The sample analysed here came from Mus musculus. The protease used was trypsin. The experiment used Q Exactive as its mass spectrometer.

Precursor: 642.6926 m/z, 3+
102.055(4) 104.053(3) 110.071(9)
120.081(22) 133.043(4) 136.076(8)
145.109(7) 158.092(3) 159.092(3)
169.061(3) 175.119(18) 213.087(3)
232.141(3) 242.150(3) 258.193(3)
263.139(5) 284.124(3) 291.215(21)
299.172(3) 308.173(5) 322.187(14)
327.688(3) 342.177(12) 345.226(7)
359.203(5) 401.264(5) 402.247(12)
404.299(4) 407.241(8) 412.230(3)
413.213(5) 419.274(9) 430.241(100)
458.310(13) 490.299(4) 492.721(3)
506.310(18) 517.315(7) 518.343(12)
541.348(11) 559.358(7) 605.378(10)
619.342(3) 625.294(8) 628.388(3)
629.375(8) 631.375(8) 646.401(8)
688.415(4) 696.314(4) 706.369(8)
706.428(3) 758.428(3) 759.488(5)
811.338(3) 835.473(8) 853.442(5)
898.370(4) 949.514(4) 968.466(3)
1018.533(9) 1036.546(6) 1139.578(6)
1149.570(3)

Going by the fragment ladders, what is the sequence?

The precursor at m/z 642.6926 with charge 3+ has a neutral mass of 1925.056 Da.

The y series goes from the C-terminus, and its starting value is water plus a proton (19.018):
y1 291.215: +272.197 = K(+144.10)
y2 419.274: +128.059 = Q
y3 518.343: +99.069 = V
y4 646.401: +128.058 = Q
y5 759.488: +113.087 = L/I
Final y -> MH+: 1166.58 = an unread stretch

b-ion series, N-terminus onward, starting at 1.007 (a proton):
b1 232.141: +231.134 = S with the terminal +144.10
b2 345.226: +113.085 = L/I
b3 458.310: +113.084 = L/I
b4 559.358: +101.048 = T
b5 706.428: +147.070 = F
b6 835.473: +129.045 = E
b? 949.514: +114.041 = perhaps N, or G + G
b? 1036.546: +87.032 = S

Joining the ladders at b 1036.546 and y 759.488: 131.04 = M

So far the sequence reads (+144.10)-SLLTFE(114.041 Da)SMLQVQK(+144.10), with masses in place of the unread parts. L is written for L/I.

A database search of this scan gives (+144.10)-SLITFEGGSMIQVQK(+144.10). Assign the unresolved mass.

GG weighs 114.043, for the gap of 114.041.
The whole peptide comes to 1925.054 Da, against 1925.056 measured.

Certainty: 99%
Ions assigned: 102.055 = imm. E, 104.053 = imm. M, 120.081 = imm. F, 145.109 = tag ion, 232.141 = b1, 291.215 = y1, 345.226 = b2, 401.264 = y2-H2O, 402.247 = y2-NH3, 419.274 = y2, 458.310 = b3, 518.343 = y3, 541.348 = b4-H2O, 559.358 = b4, 628.388 = y4-H2O, 629.375 = y4-NH3, 646.401 = y4, 688.415 = b5-H2O, 706.428 = b5, 759.488 = y5, 835.473 = b6, 949.514 = b8, 1018.533 = b9-H2O, 1036.546 = b9, 1149.570 = b10-H2O